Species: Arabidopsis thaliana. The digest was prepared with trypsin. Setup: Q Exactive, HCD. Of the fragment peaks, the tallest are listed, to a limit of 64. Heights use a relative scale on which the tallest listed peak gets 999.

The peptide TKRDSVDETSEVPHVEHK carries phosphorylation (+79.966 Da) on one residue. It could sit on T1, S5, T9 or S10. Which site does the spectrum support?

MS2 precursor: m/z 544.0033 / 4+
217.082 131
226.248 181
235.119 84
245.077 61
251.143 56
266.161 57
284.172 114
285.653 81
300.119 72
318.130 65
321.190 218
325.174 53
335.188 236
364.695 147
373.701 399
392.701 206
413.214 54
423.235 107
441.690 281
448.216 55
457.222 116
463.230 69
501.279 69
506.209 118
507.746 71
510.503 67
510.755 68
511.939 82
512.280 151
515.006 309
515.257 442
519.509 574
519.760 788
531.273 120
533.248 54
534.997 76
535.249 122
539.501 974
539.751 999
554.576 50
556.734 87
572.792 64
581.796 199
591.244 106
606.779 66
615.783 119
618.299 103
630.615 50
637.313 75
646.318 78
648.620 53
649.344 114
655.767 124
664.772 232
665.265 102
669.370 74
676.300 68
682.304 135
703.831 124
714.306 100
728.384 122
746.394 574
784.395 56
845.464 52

b4^2+ at 251.143, b4 at 501.279 and y16^3+ at 648.620: consistent with S5, not with T1. It is S5, and not T9, that fits b7^2+ at 441.690, y10^2+ at 581.796 and y12^2+ at 703.831. The site that agrees with b7^2+ at 441.690, y10^2+ at 581.796 and y12^2+ at 703.831 is S5 and not S10. Modified at S5: TKRDS[Phospho]VDETSEVPHVEHK.

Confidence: 0.98
Fragment assignments: SE internal at 217.082, PH internal at 235.119, DE internal at 245.077, b4^2+ at 251.143, y2-18 at 266.161, y2 at 284.172, b5-98^2+ at 285.653, ETS-18 internal at 300.119, ETS internal at 318.130, y5^2+ at 325.174, b6-98^2+ at 335.188, y6-18^2+ at 364.695, y6^2+ at 373.701, b7-98^2+ at 392.701, y3 at 413.214, y7^2+ at 423.235, b7^2+ at 441.690, b8-98^2+ at 457.222, EVPH internal at 463.230, b4 at 501.279, b8^2+ at 506.209, b9-98^2+ at 507.746, y4 at 512.280, prec-98^4+ at 519.509, prec-98^4+ isotope at 519.760, y9^2+ at 531.273, prec-18^4+ at 539.501, prec-17^4+ at 539.751, b14^3+ at 554.576, b9^2+ at 556.734, y10-18^2+ at 572.792, y10^2+ at 581.796, b10-18^2+ at 591.244, b11-98^2+ at 615.783, b16^3+ at 630.615, y11-18^2+ at 637.313, y11^2+ at 646.318, y16^3+ at 648.620, y5 at 649.344, b11-18^2+ at 655.767, b11^2+ at 664.772, b6-98 at 669.370, b17^3+ at 676.300, y12^2+ at 703.831, b12^2+ at 714.306, y6-18 at 728.384, y6 at 746.394, b7-98 at 784.395, y7 at 845.464